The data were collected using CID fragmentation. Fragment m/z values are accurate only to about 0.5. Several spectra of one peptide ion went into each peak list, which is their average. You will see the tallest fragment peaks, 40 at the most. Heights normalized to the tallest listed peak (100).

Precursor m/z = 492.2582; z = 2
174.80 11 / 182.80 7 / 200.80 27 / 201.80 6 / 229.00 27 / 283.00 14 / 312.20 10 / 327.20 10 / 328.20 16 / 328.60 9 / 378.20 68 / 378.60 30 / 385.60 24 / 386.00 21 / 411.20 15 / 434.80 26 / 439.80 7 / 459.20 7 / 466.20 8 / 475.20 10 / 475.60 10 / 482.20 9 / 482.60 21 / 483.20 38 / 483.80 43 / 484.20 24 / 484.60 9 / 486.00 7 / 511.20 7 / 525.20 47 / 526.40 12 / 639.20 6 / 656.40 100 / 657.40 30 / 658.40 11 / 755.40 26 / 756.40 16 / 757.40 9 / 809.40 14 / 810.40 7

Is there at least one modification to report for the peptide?
No, none to report.

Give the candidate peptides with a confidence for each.
DLVMNVHR [99%]

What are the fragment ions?
656.40  y5+
378.20  y6++
525.20  y4+
483.20  parent-H2O++
657.40  y5+ 13C
229.00  b2+
755.40  y6+
434.80  y7++
328.20  b3+
756.40  y6+ 13C
411.20  y3+
809.40  b7+
312.20  y2+
328.60  y5++
459.20  b4+
810.40  b7+ 13C
639.20  y5-NH3+

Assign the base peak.
m/z 656.40: y5+, the last 5 residues (MNVHR), charge 1+.

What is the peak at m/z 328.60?
What appears at m/z 328.60 is y5++, namely the last 5 residues (MNVHR), charge 2+.

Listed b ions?
b2, b3, b4 and b7.